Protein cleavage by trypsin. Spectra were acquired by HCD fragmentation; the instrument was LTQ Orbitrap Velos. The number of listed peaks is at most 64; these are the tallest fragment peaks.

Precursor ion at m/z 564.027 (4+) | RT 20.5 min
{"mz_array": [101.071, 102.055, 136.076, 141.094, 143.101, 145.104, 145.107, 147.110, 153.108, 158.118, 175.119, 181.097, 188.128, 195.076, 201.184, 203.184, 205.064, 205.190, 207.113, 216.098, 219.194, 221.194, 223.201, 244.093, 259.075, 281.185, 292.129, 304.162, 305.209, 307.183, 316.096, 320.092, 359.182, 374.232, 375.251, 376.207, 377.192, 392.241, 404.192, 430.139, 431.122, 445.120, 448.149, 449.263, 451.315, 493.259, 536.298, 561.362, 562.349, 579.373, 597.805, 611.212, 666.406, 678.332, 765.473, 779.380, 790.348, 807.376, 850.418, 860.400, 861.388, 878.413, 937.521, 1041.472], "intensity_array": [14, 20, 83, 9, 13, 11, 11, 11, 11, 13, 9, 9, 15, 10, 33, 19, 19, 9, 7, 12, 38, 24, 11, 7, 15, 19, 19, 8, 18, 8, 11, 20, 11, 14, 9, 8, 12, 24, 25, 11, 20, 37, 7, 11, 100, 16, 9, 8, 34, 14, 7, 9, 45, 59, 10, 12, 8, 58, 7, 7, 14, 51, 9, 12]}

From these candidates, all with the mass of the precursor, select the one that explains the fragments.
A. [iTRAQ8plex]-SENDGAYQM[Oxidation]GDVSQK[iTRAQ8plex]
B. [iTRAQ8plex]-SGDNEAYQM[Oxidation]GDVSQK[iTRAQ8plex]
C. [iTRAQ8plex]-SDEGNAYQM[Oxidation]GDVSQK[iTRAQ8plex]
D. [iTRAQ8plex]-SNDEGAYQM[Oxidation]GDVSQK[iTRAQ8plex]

Choice B, [iTRAQ8plex]-SGDNEAYQM[Oxidation]GDVSQK[iTRAQ8plex]. Matches among the b and y ions: 9 for A, 11 for B, 9 for C and 9 for D.

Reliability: 99%
Matched peaks:
ion	m/z
y1	451.315
imm(Y)	136.076
b4	678.332
b5	807.376
b6	878.413
y3	666.406
y2-NH3	562.349
b1	392.241
internal M[Oxidation]GD	320.092
imm(E)	102.055
internal M[Oxidation]G	205.064
internal YQ	292.129
intact tag	305.209
y2	579.373
b6-NH3	861.388
imm(Q)	101.071
y4-H2O^2	374.232
b7	1041.472
y11-H2O^2	779.380
internal SQ	216.098
b2	449.263
y4	765.473
a3	536.298
y6	937.521
y2-H2O	561.362
b5-NH3	790.348
b6-H2O	860.400
internal QM[Oxidation]GD	448.149
internal NE	244.093
y8-H2O^2	597.805
a6	850.418